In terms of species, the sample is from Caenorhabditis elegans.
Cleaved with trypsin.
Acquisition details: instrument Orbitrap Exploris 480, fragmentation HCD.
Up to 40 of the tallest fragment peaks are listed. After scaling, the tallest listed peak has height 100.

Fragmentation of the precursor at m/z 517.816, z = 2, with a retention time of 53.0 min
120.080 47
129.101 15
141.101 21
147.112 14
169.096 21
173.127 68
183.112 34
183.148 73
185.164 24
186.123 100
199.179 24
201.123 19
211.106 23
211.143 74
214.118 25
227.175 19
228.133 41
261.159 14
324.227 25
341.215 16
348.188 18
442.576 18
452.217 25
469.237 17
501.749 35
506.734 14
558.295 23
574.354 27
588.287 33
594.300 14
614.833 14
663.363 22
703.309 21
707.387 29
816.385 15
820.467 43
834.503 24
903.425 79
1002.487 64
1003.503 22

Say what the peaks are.
147.112 -> y(1), 261.159 -> y(2), 834.503 -> y(7), 201.123 -> b(2), 348.188 -> b(3), 574.354 -> b(5), 129.101 -> y(1)-H2O, 183.112 -> b(2)-H2O, 173.127 -> a(2), 120.080 -> imm(F)

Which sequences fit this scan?
* SIFILLSNK, 0.99

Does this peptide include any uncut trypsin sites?
Count: 0.

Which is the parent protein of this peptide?
Torsin-like protein (ooc-5, Q95NU5), residues 209 to 217.